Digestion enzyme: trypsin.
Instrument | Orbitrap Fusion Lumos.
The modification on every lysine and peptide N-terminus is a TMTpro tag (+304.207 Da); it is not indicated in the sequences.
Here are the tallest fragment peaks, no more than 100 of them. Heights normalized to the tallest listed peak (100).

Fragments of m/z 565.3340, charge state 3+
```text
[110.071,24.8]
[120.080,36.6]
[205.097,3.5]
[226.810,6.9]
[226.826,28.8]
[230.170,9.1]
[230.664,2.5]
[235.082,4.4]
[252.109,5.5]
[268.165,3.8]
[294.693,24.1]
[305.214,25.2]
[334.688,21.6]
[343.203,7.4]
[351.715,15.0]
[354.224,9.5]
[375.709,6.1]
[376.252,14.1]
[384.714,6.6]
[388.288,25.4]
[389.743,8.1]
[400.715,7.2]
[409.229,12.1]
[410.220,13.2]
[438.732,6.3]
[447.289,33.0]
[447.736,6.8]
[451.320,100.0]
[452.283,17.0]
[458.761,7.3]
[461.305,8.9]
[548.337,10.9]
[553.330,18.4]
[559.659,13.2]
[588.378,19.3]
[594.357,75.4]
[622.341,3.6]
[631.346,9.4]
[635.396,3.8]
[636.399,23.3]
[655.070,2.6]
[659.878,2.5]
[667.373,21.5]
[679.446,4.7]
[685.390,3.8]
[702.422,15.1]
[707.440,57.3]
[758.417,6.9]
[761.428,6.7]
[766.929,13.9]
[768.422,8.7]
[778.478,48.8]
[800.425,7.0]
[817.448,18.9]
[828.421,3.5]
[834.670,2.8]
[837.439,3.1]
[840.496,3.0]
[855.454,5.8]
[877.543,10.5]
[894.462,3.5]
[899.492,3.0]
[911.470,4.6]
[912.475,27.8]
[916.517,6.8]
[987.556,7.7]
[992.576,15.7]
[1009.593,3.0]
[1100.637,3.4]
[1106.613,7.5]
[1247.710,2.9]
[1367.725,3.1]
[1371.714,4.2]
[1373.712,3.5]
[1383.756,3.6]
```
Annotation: 451.320 y1, 588.378 y2, 294.693 y2++, 702.422 y3, 351.715 y3++, 817.448 y4, 409.229 y4++, 916.517 y5, 458.761 y5++, 987.556 y6, 1100.637 y7, 1247.710 y8, 659.878 y9++, 376.252 b1, 447.289 b2, 594.357 b3, 707.440 b4, 778.478 b5, 877.543 b6, 992.576 b7, 1106.613 b8, 622.341 b9++, 685.390 y3-NH3, 343.203 y3-NH3++, 800.425 y4-NH3, 400.715 y4-NH3++, 899.492 y5-NH3, 679.446 a4, 559.659 p-NH3+++, 252.109 NH internal, 110.071 imm H, 120.080 imm F, 305.214 cleaved tag
Proposed peptides:
- AAFLAVDNHK - 99%
Mods: only the fixed ones
Chemical formula: C65[13C]14H126N16[15N]4O20
Calculated monoisotopic mass: 1692.9808 Da
Precursor mass error: -0.4 ppm
Intensity explained: 62%
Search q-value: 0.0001
Measured neutral mass: 1692.980 Da
Order not fixed by the main ion series: none
Probable second peptide in the scan: FTNTSGFANK/3 at m/z 565.65, with 553.330 b2, 636.399 y3, 667.373 b3, 768.422 b4, 855.454 b5, 912.475 b6